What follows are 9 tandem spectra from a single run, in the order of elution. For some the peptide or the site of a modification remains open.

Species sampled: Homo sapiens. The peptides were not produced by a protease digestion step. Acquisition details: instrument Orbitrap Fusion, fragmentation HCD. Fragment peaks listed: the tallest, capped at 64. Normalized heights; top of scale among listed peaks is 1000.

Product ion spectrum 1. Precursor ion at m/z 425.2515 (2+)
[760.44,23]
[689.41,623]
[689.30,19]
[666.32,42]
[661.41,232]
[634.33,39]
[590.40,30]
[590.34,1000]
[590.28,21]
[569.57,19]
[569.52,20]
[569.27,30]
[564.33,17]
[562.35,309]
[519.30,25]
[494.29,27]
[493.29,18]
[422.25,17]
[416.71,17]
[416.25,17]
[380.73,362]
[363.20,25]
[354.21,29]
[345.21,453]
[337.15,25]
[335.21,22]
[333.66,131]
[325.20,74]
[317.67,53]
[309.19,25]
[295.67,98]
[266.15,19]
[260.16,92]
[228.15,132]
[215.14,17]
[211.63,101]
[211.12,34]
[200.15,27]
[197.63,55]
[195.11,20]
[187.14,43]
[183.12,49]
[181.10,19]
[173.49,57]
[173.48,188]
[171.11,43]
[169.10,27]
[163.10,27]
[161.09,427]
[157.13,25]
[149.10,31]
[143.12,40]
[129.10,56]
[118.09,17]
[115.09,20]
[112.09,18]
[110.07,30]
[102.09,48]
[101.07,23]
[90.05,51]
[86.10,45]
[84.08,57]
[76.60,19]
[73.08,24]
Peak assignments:
- b6, 590.34
- b7, 689.41
- b7^2+, 345.21
- y2, 161.09
- b8^2+, 380.73
- a6, 562.35
- a7, 661.41
- b2, 228.15
- b4^2+, 211.63
- b6^2+, 295.67
- b3, 325.20
- y1, 90.05
- int(AV), 171.11
- int(AV-CO), 143.12
- b2-NH3, 211.12
- a2, 200.15
- int(AP), 169.10
- int(APPP), 363.20
- b5, 519.30
- b8, 760.44
- int(PP), 195.11
- int(APP), 266.15
- imm. R-NH3, 112.09
- b4, 422.25
- parent-H2O^2+, 416.25
Proposed sequence: RAPPPAVAA (fairly confident, 95%)
Calculated mass: 848.4868 Da
Bonds covered: 7 of 8
Neutral mass: 848.488 Da
Residues the ladder does not order: R1-A2

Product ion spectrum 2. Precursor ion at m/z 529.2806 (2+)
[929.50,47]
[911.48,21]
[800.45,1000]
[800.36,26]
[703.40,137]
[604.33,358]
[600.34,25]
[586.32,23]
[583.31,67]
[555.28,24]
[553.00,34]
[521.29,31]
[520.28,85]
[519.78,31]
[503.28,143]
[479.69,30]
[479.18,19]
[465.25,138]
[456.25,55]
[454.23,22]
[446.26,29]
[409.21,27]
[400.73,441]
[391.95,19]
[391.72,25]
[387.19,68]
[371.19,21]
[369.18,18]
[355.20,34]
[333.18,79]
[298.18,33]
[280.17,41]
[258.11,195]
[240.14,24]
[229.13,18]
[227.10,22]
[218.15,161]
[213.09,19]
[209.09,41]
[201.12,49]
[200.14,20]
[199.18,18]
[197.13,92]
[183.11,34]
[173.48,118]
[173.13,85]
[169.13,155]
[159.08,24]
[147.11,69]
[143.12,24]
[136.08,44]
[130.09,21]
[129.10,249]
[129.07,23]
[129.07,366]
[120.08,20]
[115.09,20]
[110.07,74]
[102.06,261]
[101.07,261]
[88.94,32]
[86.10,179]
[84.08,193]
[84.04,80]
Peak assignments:
- y8, 800.45
- b2, 129.07
- y6, 604.33
- a2, 101.07
- imm. E, 102.06
- b3, 258.11
- imm. L/I, 86.10
- int(PV-CO), 169.13
- y5, 503.28
- y7, 703.40
- int(PV), 197.13
- int(VT-CO), 173.13
- imm. E-H2O, 84.04
- int(PVTGT), 456.25
- int(VT), 201.12
- y9, 929.50
- int(PVT-H2O), 280.17
- int(EP-H2O), 209.09
- int(VT-H2O), 183.11
- int(PVTG), 355.20
- int(PVT), 298.18
- y4, 446.26
- int(TG), 159.08
- b6, 555.28
- y6-H2O, 586.32
- b5, 454.23
- int(EP), 227.10
- y9-H2O, 911.48
Proposed sequence: GAEPVTGTNVL (tentative, 60%)
Neutral mass: 1056.547 Da

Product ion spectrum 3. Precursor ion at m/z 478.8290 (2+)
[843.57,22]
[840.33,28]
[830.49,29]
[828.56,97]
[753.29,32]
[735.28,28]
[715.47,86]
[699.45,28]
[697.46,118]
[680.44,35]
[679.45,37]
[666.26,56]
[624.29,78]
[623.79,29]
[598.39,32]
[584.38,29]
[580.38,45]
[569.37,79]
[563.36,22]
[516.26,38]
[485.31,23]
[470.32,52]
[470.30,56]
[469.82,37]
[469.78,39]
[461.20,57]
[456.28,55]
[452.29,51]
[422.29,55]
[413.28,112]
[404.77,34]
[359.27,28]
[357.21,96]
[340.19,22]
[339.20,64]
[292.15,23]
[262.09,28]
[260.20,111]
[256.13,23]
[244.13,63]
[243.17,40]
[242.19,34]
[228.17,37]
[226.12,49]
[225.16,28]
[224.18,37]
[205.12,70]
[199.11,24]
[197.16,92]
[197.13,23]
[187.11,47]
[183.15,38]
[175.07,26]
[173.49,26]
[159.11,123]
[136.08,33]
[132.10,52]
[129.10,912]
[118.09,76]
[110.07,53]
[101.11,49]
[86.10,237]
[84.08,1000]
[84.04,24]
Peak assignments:
- imm. K-NH3, 84.08
- imm. L/I, 86.10
- b6, 697.46
- b7^2+, 413.28
- y2, 260.20
- y7, 828.56
- b3, 357.21
- y6, 715.47
- b3-H2O, 339.20
- int(LDKL), 470.30
- int(DKLV), 456.28
- y1, 132.10
- parent-NH3^2+, 470.32
- a1, 101.11
- b5-H2O, 580.38
- y2-NH3, 243.17
- b6-H2O, 679.45
- b2-H2O, 224.18
- parent-H2O^2+, 469.82
- b6-NH3, 680.44
- b7-NH3^2+, 404.77
- b2, 242.19
- b5, 598.39
- y3, 359.27
- b2-NH3, 225.16
- b4, 485.31
- b3-NH3, 340.19
Proposed sequence: KLDKLVKL (fairly confident, 95%)
Calculated mass: 955.6430 Da
Bonds covered: 7 of 7
Neutral mass: 955.643 Da
Residues the ladder does not order: none

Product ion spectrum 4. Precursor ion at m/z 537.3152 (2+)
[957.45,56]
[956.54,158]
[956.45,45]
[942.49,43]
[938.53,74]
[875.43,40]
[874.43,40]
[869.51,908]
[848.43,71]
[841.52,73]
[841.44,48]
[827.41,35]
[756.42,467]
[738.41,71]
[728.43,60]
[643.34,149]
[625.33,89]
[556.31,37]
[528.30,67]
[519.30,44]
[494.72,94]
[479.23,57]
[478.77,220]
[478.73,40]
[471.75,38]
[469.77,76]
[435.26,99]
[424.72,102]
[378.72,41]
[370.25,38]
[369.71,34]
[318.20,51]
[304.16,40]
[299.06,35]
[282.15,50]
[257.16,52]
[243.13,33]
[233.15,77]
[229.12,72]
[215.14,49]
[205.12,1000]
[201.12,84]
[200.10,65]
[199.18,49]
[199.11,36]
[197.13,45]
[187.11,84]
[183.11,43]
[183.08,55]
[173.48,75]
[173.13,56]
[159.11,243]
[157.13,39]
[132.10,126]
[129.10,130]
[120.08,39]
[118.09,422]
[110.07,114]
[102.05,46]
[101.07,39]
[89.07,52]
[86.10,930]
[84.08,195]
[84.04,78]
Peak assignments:
- y2, 205.12
- imm. L/I, 86.10
- b9, 869.51
- b8, 756.42
- y1, 118.09
- b10^2+, 478.77
- imm. K-NH3, 84.08
- b10, 956.54
- b7, 643.34
- b9^2+, 435.26
- b7-H2O, 625.33
- y2-H2O, 187.11
- int(SL), 201.12
- b10-H2O^2+, 469.77
- b10-H2O, 938.53
- a9, 841.52
- b8-H2O, 738.41
- a8, 728.43
- int(SL-CO), 173.13
- b3, 257.16
- y3, 318.20
- int(SL-H2O), 183.11
- b8^2+, 378.72
- b6, 556.31
- int(PT), 199.11
- b8-H2O^2+, 369.71
Proposed sequence: KGAPTTSLISV (fairly confident, 95%)
Calculated mass: 1072.6128 Da
Bonds covered: 6 of 10
Neutral mass: 1072.616 Da
Residues the ladder does not order: K1-A3, P4-T6

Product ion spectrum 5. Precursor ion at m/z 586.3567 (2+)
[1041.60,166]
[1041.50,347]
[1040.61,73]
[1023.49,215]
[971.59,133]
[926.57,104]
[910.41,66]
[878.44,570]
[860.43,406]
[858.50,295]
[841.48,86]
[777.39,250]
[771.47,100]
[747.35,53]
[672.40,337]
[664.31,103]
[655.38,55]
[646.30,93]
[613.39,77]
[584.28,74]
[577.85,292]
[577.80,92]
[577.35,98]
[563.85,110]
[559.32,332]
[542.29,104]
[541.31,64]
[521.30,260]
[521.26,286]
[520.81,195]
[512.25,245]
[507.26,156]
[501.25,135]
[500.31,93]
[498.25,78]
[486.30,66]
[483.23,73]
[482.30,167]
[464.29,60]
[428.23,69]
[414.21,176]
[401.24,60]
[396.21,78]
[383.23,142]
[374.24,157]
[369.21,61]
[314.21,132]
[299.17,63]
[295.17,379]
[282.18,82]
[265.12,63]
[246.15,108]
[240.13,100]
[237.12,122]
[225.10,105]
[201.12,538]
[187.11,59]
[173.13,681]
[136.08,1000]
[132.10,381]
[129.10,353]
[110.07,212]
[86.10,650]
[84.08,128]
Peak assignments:
- a2, 173.13
- imm. L/I, 86.10
- b2, 201.12
- y1, 132.10
- y6, 672.40
- y5, 559.32
- y8, 858.50
- parent-NH3^2+, 577.85
- y10-NH3^2+, 521.30
- b10^2+, 520.81
- b5-H2O, 482.30
- y10-NH3, 1041.60
- b4-H2O, 383.23
- y9, 971.59
- b3, 314.21
- imm. K-NH3, 84.08
- y2, 246.15
- b9, 926.57
- y5-NH3, 542.29
- y7, 771.47
- parent-H2O^2+, 577.35
- b5, 500.31
- y8-NH3, 841.48
- b6, 613.39
- b10, 1040.61
- int(KANN), 428.23
- y9^2+, 486.30
- b4, 401.24
- int(SV), 187.11
- y6-NH3, 655.38
Proposed sequence: ISLSVLKANNI (tentative, 50%) / ISSLVLKANNI (doubtful, 25%)
The order of two neighbouring residues is in doubt.
Neutral mass: 1170.699 Da
Likely co-fragmented peptide: YLHSYLTYI [z=2] - y2 295.17, b3 414.21, b4 501.25, b5 664.31, b6 777.39, b7 878.44, b8 1041.50

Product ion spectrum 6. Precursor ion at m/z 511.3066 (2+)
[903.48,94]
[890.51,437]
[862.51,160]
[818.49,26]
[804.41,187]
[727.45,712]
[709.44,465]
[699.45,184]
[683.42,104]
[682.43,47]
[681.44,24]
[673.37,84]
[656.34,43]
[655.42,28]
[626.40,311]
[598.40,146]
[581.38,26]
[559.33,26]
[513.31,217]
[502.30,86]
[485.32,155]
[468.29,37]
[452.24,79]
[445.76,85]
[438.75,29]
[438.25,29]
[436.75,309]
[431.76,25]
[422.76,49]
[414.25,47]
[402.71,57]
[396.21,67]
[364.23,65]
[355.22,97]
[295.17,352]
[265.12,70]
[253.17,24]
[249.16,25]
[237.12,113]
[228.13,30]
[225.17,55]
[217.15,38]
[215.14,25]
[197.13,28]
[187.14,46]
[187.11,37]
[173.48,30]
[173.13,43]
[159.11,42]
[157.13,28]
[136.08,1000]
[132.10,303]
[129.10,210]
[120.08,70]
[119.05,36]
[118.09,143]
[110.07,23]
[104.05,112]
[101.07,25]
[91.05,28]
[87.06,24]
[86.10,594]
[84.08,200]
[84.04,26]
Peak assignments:
- imm. Y, 136.08
- b7, 727.45
- imm. L/I, 86.10
- b7-H2O, 709.44
- b8, 890.51
- y2, 295.17
- b6, 626.40
- b8-H2O^2+, 436.75
- y1, 132.10
- b5, 513.31
- a7, 699.45
- a8, 862.51
- a5, 485.32
- a6, 598.40
- int(TY-CO), 237.12
- b7-H2O^2+, 355.22
- parent-H2O^2+, 502.30
- b8^2+, 445.76
- int(TY), 265.12
- y3, 396.21
- b7^2+, 364.23
- b4, 414.25
- int(LT-CO), 187.14
- int(SV-CO), 159.11
- int(SV), 187.11
- int(LT-H2O), 197.13
- int(LT), 215.14
- b2-NH3, 253.17
Proposed sequence: RIGSVLTYI (fairly confident, 90%)
Calculated mass: 1020.5968 Da
Bonds covered: 5 of 8
Neutral mass: 1020.599 Da
Residues the ladder does not order: R1-S4
Likely co-fragmented peptide: KMSVLNMVV [z=2] - y1 118.09, y2 217.15, b5 559.33, b6 673.37, b7 804.41, b8 903.48

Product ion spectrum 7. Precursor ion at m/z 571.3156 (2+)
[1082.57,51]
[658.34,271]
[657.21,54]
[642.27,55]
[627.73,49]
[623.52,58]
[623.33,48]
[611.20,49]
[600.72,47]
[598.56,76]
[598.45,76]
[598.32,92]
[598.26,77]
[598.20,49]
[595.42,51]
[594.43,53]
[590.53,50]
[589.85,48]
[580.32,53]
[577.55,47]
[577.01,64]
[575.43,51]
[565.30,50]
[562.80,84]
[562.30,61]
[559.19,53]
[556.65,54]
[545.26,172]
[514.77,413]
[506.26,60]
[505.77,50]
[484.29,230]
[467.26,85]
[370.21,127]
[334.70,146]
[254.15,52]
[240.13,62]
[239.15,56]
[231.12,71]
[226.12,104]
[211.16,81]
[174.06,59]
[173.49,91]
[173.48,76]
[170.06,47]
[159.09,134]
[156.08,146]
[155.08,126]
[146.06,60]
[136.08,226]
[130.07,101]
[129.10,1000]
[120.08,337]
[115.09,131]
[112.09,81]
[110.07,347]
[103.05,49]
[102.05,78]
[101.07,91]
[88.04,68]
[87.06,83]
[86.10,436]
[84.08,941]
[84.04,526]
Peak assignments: nothing assigned
Proposed sequence: no peptide assigned
Neutral mass: 1140.617 Da

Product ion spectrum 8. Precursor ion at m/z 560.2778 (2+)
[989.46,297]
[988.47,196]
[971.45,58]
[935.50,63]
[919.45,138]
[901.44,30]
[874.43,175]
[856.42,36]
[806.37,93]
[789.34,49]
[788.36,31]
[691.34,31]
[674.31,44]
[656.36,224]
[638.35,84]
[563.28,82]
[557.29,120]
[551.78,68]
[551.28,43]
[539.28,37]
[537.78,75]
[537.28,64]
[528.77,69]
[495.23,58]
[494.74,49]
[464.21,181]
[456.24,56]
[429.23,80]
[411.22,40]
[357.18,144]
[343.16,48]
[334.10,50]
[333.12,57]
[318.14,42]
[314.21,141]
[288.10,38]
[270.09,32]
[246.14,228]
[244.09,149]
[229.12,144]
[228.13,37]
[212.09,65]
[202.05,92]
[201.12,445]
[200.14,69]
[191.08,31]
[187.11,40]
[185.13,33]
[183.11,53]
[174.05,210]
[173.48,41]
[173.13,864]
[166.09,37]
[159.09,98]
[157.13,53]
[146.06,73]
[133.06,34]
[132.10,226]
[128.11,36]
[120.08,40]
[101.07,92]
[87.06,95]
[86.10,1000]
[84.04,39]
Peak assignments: nothing assigned
Proposed sequence: unassigned
Neutral mass: 1118.541 Da

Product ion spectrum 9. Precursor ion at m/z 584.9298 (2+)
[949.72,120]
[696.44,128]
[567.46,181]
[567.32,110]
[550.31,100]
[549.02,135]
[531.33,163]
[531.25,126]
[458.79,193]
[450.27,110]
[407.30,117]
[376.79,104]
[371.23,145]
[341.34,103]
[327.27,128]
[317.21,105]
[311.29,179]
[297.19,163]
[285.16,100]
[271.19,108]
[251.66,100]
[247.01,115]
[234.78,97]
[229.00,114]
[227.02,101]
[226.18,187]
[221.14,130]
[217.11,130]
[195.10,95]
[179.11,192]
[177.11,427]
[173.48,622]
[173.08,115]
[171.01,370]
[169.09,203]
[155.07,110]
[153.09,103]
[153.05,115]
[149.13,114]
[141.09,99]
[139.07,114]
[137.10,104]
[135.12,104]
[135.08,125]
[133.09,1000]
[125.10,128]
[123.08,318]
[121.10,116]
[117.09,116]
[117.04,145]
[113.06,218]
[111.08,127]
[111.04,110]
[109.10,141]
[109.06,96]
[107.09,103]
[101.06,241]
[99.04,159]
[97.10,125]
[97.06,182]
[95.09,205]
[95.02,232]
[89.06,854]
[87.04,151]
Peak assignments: nothing assigned
Proposed sequence: unassigned
Neutral mass: 1167.845 Da